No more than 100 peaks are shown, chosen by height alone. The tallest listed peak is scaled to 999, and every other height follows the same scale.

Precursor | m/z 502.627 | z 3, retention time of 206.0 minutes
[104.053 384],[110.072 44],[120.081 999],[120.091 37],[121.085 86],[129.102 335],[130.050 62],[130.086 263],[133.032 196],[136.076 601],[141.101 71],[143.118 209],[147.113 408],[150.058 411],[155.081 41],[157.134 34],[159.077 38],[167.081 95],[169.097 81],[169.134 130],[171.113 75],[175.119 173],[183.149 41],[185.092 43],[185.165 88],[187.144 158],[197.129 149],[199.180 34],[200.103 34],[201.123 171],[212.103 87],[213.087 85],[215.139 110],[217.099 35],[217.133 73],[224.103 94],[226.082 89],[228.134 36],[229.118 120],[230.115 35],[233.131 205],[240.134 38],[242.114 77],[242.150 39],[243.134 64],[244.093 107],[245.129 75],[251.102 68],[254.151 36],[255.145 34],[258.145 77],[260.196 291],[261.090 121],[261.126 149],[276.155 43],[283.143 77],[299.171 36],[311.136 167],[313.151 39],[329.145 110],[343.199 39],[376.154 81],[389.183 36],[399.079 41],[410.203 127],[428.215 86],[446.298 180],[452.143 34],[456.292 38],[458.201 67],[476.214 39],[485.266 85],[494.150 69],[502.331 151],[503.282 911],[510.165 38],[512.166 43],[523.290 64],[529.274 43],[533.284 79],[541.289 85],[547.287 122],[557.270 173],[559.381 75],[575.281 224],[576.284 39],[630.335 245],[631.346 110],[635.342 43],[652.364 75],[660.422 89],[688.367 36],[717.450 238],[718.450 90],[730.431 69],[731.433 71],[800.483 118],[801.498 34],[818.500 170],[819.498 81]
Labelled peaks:
- 147.11: y1 +K
- 260.20: y2 +L
- 446.30: y4 +SV
- 559.38: y5 +L
- 660.42: y6 +T
- 717.45: y7 +G
- 818.50: y8 +T
- 245.13: b2 +FP
- 389.18: b4 +SG
- 476.21: b5 +S
- 575.28: b6 +V
- 688.37: b7 +L
- 129.10: y1-H2O
- 130.09: y1-NH3
- 215.14: y4-NH3++
- 800.48: y8-H2O
- 458.20: b5-H2O
- 557.27: b6-H2O
- 217.13: a2
- 547.29: a6
- 224.10: PSG-H2O internal
- 242.11: PSG internal
- 329.15: PSGS internal
- 428.22: PSGSV internal
- 120.08: immonium F
- 121.09: immonium F isotope
- 576.28: b6 isotope
- 718.45: y7 isotope
- 819.50: y8 isotope
Call: FPSGSVLTGTLSVLK
Match confidence: 0.99
Molecular formula: C69H116N16O21
Monoisotopic mass: 1504.8501 Da
Share of listed intensity explained: 38%
Bonds covered: 11 of 14
Protein match: Tubulin-specific chaperone E (TBCE, Q15813)
Taxon: Homo sapiens
Precursor neutral mass: 1504.859 Da
Order not fixed by the main ion series: F1-P2, S3-G4, S12-V13

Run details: This sample is of Homo sapiens origin. Sample conditions: material: cell line; strain: OVKATE. The protease used was trypsin. Ions fragmented via HCD.